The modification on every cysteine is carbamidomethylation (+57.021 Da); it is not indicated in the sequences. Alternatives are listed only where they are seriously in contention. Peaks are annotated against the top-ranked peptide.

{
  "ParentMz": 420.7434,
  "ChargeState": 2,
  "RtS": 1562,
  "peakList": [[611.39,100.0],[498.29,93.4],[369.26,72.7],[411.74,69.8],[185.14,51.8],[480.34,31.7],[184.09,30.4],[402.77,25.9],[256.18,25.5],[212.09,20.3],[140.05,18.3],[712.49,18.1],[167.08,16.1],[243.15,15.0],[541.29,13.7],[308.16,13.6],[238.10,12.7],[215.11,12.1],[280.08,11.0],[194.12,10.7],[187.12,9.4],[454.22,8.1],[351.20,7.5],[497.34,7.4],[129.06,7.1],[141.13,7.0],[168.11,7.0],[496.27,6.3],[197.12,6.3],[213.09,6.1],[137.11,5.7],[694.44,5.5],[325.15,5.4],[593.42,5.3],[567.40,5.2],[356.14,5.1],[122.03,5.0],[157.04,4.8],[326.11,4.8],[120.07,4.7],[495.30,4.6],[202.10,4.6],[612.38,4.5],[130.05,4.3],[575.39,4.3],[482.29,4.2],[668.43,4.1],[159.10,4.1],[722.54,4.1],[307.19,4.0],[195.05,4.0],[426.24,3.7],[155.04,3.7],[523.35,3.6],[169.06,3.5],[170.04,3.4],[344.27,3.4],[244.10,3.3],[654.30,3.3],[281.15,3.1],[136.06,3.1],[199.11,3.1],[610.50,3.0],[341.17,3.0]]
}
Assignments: 167.08 y1-H2O+, 185.14 y1+, 202.10 a2+, 212.09 b2-H2O+, 238.10 y2-H2O+, 256.18 y2+, 325.15 b3-H2O+, 369.26 y3+, 411.74 prec-H2O++, 454.22 b4-H2O+, 498.29 y4+, 567.40 b5-H2O+, 593.42 y5-H2O+, 611.39 y5+, 612.38 y5+ 13C, 694.44 y6-H2O+, 712.49 y6+
Possible sequences:
1) QTLEIAR(+10) (more likely than not)
2) QTLELAR(+10) (less likely)
Leucine and isoleucine cannot be told apart here.
Observed mass: 839.472 Da

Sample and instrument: Organism of origin: Homo sapiens. The sample: strain: HEK293 Flp-In T-REx; material: whole cell lysate; medium: SILAC DMEM high glucose with 10% dialyzed FBS; time: 72 h after siRNA transfection; silac mix: TRABD siRNA versus non-targeting siRNA. The protein sample was treated with trypsin for digestion. The instrument was Orbitrap Ascend, and the fragmentation method was HCD. Expect fragment mass errors of up to 0.5 m/z.